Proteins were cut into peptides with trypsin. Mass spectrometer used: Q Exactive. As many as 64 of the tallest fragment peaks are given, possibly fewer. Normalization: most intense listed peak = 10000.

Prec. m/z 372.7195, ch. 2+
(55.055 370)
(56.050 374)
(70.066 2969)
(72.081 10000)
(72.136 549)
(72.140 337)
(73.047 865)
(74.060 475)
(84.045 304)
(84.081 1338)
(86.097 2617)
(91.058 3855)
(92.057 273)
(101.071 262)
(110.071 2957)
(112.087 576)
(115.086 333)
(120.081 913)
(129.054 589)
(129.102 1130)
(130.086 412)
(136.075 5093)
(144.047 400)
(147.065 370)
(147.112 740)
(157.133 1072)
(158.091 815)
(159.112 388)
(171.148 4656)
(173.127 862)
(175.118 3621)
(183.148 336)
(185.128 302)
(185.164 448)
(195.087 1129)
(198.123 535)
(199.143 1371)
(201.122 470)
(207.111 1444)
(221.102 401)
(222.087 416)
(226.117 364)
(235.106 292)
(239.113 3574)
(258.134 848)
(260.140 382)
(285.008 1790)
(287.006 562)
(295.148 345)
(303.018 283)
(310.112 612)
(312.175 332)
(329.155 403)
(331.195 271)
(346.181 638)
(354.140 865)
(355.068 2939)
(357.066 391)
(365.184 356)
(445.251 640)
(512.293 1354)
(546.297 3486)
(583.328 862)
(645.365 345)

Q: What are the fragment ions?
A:
immonium V	72.081
a2	171.148
y1	175.118
y5	546.297
b2	199.143
y1-NH3	158.091
y4	445.251
y3	346.181
immonium R-NH3	112.087
immonium T	74.060
y3-NH3	329.155
y6	645.365

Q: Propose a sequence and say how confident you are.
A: VVTVNGR
How sure: very strong, 98%

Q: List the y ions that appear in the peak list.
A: y1, y3, y4, y5 and y6.

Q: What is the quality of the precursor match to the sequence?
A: m/z (calc) = 372.7218; error = -6.1 ppm.

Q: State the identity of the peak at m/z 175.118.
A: m/z 175.118 represents y1, namely the last residue (R), charge 1+.